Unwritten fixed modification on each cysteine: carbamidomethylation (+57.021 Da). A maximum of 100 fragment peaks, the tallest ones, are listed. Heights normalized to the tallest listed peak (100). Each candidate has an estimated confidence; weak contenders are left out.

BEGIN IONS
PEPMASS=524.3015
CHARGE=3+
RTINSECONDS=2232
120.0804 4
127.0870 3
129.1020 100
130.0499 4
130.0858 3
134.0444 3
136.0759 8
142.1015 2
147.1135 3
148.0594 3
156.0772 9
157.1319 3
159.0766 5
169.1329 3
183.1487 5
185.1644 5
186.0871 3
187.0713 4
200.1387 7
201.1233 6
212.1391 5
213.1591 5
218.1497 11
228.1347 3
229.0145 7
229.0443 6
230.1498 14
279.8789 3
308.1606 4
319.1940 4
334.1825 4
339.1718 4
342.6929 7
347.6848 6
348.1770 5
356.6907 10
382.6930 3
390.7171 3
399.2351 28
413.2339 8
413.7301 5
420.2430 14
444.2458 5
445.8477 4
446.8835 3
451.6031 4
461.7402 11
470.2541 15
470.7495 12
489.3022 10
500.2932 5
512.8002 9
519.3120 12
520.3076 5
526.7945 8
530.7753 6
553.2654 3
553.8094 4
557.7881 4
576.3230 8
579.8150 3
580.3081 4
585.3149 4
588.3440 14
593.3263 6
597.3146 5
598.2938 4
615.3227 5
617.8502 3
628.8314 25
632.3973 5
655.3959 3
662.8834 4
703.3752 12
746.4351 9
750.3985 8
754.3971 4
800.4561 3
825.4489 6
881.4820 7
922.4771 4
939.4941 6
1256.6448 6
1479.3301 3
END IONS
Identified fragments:
218.1497 → y2
319.1940 → y3
420.2430 → y4
519.3120 → y5
632.3973 → y6
746.4351 → y7
615.3227 → b5
308.1606 → b5²⁺
356.6907 → b6²⁺
825.4489 → b7
413.2339 → b7²⁺
939.4941 → b8
470.2541 → b8²⁺
526.7945 → b9²⁺
576.3230 → b10²⁺
200.1387 → y2-H2O
201.1233 → y2-NH3
655.3959 → y12-H2O²⁺
597.3146 → b5-H2O
598.2938 → b5-NH3
347.6848 → b6-H2O²⁺
348.1770 → b6-NH3²⁺
922.4771 → b8-NH3
461.7402 → b8-NH3²⁺
617.8502 → b11-H2O²⁺
Candidates:
- KDRQSPINIVTTKA 99%
Mods: none; Calculated mass: 1569.8839 Da; Share of listed intensity explained: 29%; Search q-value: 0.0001; Protein: Carbonic anhydrase 4 (CA4, P22748); Measured neutral mass: 1569.883 Da

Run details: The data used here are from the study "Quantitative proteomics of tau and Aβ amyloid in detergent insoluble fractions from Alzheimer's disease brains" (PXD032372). The sample derives from Homo sapiens. The sample: material: frontal cortex; clinical group: Alzheimer's disease. The digestion used Lys-N. Data were collected with HCD fragmentation on Orbitrap Eclipse.